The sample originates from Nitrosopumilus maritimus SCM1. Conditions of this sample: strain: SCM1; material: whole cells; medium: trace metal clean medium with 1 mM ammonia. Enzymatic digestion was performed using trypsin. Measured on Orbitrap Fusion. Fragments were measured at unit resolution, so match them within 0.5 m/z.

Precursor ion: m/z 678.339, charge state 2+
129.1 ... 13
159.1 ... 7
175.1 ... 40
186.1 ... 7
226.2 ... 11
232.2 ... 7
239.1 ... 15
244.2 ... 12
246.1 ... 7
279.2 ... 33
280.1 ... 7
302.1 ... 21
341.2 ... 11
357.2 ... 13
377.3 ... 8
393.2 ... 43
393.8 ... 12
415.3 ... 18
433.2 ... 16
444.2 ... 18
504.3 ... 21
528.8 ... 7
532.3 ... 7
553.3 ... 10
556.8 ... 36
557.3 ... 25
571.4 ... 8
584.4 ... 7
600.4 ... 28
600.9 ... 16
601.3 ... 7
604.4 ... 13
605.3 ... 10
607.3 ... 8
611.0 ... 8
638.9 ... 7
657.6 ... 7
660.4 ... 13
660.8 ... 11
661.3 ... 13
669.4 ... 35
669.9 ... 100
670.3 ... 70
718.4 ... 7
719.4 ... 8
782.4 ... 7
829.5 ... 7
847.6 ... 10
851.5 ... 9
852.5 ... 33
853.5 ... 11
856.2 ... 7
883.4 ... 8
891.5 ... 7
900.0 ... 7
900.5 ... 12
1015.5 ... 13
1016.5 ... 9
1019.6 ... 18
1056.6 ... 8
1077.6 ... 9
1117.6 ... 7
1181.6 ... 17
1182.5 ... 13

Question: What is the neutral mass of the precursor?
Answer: By the relation M = (m/z − 1.00728) × 2, M is 1354.663 Da.

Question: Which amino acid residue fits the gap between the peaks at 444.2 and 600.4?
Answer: The difference is 156.2, which corresponds to arginine (R), residue mass 156.1.

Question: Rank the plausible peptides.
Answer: QDLVDNARPGDR
How sure: 0.99

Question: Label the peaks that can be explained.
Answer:
y7²⁺: 393.2
y1: 175.1
y10²⁺: 556.8
p-H2O²⁺: 669.4
y5: 600.4
y4: 444.2
b11: 1181.6
b11 M+1: 1182.5
b3: 357.2
y8: 900.5
b2: 244.2
b2-H2O: 226.2
b5-H2O: 553.3
b5: 571.4
y8-NH3: 883.4

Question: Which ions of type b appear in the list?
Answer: b2, b3, b5 and b11.

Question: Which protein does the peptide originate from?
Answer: DNA helicase (Nmar_0242, A9A310), residues 219 to 230.

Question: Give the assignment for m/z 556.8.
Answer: You are looking at y10²⁺ at m/z 556.8, which corresponds to the last 10 residues (LVDNARPGDR), charge 2+.

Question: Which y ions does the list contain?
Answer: y1, y4, y5, y7, y8 and y10.